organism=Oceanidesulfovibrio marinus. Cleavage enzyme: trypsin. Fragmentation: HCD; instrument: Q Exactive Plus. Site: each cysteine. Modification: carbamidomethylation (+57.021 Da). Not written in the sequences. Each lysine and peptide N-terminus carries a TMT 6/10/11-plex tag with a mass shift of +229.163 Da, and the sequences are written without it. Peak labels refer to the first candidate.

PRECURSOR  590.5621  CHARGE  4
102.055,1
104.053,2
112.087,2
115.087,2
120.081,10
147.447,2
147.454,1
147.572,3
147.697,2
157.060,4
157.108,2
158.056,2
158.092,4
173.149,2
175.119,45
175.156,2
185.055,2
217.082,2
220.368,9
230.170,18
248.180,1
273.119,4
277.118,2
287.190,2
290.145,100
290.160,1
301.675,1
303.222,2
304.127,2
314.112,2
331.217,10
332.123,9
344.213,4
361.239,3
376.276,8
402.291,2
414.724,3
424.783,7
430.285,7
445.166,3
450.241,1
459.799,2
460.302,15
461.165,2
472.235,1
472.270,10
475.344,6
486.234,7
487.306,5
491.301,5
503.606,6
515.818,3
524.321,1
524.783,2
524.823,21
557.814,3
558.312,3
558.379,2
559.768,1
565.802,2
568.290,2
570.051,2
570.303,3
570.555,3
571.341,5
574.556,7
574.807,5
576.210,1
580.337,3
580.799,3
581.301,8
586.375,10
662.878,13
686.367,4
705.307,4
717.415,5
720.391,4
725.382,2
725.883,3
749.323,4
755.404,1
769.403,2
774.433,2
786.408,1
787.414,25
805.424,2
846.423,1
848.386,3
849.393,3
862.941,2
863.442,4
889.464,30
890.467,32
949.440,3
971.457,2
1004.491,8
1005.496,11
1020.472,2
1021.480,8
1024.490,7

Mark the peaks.
376.28 y1 | 491.30 y2 | 424.78 y3^2 | 460.30 y4^2 | 524.82 y5^2 | 662.88 y7^2 | 720.39 y8^2 | 344.21 b1 | 472.27 b2 | 571.34 b3 | 686.37 b4 | 515.82 y5-H2O^2 | 580.34 y6-H2O^2 | 769.40 b5-CH4SO | 971.46 b7-CH4SO | 574.56 precursor-CH4SO^4 | 102.06 Imm-E | 104.05 Imm-M | 120.08 Imm-F | 230.17 tag ion | 574.81 precursor-CH4SO^4 isotope

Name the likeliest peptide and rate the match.
NQVDM(ox)SDFEEAKDK
Probability correct: 0.90
Other candidates: none found
Likely co-fragmented peptide: TVGVMGDDR/2 at m/z 589.81, with 175.12 y1 | 290.15 y2 | 430.29 b2 | 487.31 b3 | 586.38 b4 | 717.42 b5 | 749.32 y7 | 774.43 b6 | 848.39 y8 | 889.46 b7 | 1004.49 b8